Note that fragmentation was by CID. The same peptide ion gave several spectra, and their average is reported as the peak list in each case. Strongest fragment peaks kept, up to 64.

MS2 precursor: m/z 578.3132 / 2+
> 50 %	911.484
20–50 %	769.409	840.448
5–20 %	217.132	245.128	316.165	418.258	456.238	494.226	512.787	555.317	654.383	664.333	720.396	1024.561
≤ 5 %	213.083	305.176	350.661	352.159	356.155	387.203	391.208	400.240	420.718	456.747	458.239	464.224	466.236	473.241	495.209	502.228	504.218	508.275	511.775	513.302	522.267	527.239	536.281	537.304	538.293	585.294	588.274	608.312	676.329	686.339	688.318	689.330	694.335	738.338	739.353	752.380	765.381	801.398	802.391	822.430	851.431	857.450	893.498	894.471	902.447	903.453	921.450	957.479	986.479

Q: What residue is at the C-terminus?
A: K, that is, lysine.

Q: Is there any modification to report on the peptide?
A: None to report.

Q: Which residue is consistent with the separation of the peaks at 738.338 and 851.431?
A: The gap is 113.093, which matches leucine or isoleucine (L/I), residue mass 113.084.

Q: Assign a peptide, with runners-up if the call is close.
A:
#1 MLAADVHLGTK [very strong]

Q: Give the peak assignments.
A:
a2 217.132
b2 245.128
y3 305.176
b3 316.165
internal DVH 352.159
b4 387.203
y4-18 400.240
y4 418.258
y8^2 420.718
y9^2 456.238
y9^2 13C 456.747
b5 502.228
y10^2 512.787
y5-18 537.304
y5-17 538.293
y5 555.317
y6 654.383
b7 738.338
b7 13C 739.353
y7-17 752.380
y7 769.409
y8-18 822.430
y8 840.448
b8 851.431
y9-17 894.471
y9 911.484
y10 1024.561

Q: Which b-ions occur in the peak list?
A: b2, b3, b4, b5, b7 and b8.

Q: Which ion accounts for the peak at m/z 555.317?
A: The peak at m/z 555.317 comes from y5, that is, the last 5 residues (HLGTK), charge 1+.